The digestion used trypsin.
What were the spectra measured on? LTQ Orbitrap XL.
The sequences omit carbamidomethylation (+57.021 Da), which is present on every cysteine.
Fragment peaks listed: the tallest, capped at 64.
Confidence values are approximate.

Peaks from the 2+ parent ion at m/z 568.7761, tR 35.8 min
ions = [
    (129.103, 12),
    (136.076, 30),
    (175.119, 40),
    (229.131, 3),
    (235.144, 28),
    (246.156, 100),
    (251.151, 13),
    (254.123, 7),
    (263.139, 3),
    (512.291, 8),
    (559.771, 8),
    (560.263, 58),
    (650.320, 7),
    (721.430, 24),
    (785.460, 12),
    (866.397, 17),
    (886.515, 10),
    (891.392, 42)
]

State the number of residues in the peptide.
Residues: 9.

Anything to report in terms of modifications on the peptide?
None.

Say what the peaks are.
y1 175.119
y2 246.156
y5 650.320
y7 866.397
b7 891.392
y2-NH3 229.131
b2-NH3 254.123
precursor-H2O²⁺ 559.771
precursor-NH3²⁺ 560.263

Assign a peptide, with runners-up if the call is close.
NRSEQFEAR
Probability correct: 99%